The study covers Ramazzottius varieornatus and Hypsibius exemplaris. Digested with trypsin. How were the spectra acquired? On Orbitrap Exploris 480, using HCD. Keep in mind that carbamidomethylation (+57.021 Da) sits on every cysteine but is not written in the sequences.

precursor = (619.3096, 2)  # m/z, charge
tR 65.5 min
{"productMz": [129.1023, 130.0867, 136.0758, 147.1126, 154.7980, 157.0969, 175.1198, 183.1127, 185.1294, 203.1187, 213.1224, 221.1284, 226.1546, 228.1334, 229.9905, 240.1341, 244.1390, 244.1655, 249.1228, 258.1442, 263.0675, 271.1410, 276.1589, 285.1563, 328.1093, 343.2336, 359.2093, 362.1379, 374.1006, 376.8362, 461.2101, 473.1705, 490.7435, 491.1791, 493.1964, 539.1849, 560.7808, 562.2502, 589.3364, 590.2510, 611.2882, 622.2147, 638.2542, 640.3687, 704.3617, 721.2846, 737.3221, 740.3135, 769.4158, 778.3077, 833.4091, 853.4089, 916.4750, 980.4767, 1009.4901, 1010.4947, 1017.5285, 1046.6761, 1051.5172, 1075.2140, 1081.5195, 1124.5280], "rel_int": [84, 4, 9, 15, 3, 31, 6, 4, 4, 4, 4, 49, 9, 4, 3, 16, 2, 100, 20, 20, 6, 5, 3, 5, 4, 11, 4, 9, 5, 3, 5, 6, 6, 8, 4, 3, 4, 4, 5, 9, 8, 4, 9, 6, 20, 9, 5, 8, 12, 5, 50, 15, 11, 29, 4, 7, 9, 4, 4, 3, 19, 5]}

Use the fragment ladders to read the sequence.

Precursor m/z 619.3096 at 2+ works out to 1236.605 Da neutral mass.

The y series is read from the C-terminus and starts from water plus a proton (19.018):
y1 147.1126: +128.0948 = K
y2 244.1655: +97.0529 = P
y3 343.2336: +99.0681 = V
y5 589.3364: +246.1028 = a mass that would fit M(+15.99) + V
y6 704.3617: +115.0253 = D
y7 833.4091: +129.0474 = E
y8 980.4767: +147.0676 = F
y9 1081.5195: +101.0428 = T
From the last y ion up to MH+: 156.09 = a mass that would fit R, or G + V

For the b series, read from the N-terminus and start from a proton (1.007):
b? 157.0969: +156.0896 = a mass that would fit R, or G + V
b? 258.1442: +101.0473 = T

Together the steps give <gap 156.0896>TFED<gap 246.1028>VPK, with each open stretch written as its mass.

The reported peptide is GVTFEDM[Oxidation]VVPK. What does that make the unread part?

The gap of 156.0896 is GV, calculated 156.090.
The gap of 246.1028 is M[Oxidation]V, calculated 246.104.
Whole peptide: calculated 1236.606 Da, measured 1236.605.

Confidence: 99%
Assigned peaks: {"129.1023": "a2", "130.0867": "y1-17", "147.1126": "y1", "157.0969": "b2", "221.1284": "internal-TF-28", "226.1546": "y2-18", "240.1341": "b3-18", "244.1655": "y2", "249.1228": "internal-TF", "258.1442": "b3", "263.0675": "internal-DM[Oxidation]", "343.2336": "y3", "362.1379": "internal-DM[Oxidation]V", "490.7435": "y8(2+)", "491.1791": "internal-EDM[Oxidation]V", "589.3364": "y5", "640.3687": "y6-64", "704.3617": "y6", "778.3077": "b7-18", "833.4091": "y7", "916.4750": "y8-64", "980.4767": "y8", "1017.5285": "y9-64", "1081.5195": "y9"}